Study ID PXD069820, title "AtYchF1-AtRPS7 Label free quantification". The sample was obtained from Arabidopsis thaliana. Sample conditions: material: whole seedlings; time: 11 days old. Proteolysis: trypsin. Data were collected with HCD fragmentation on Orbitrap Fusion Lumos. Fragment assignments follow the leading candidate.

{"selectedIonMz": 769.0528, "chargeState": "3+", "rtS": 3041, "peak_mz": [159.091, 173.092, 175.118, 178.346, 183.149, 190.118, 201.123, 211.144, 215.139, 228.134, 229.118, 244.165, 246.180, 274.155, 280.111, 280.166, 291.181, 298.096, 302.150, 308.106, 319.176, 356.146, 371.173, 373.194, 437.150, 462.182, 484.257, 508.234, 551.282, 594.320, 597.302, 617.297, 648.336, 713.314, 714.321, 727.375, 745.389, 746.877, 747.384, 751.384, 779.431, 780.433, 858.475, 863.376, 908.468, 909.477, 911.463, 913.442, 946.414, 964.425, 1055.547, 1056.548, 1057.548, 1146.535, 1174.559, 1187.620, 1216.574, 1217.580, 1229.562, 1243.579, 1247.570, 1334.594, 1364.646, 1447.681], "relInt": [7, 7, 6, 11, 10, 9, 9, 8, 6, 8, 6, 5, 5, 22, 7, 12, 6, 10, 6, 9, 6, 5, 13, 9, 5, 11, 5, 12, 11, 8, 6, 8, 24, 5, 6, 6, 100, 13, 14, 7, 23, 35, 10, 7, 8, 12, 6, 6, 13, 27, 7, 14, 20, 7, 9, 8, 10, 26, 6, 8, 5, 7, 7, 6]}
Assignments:
* 551.282 = y_5
* 648.336 = y_6 +P
* 745.389 = y_7 +P
* 373.194 = y_7 2+
* 858.475 = y_8 +I
* 298.096 = b_2 +HC[Carbamidomethyl]
* 508.234 = b_4 +PL
* 863.376 = b_7 +PEE
* 964.425 = b_8 +T
* 1174.559 = b_10 +PL
* 1334.594 = b_11 +C[Carbamidomethyl]
* 1447.681 = b_12 +L
* 727.375 = y_7-H2O
* 946.414 = b_8-H2O
* 356.146 = PEE internal
* 371.173 = C[Carbamidomethyl]PL internal
* 484.257 = PLC[Carbamidomethyl]L internal
Potential peptides:
* HC[Carbamidomethyl]PLPEETPLC[Carbamidomethyl]LIPPPSGYK (0.99)
Mods: carbamidomethylation on C2 and carbamidomethylation on C11 | Calculated monoisotopic mass: 2304.1283 Da | Precursor error: +3.6 ppm | Intensity explained: 38% | Bond coverage: 10 of 19 | Precursor neutral mass: 2304.137 Da | Order not fixed by the main ion series: H1-C2, P3-L4, P5-E7, P9-L10, P16-K20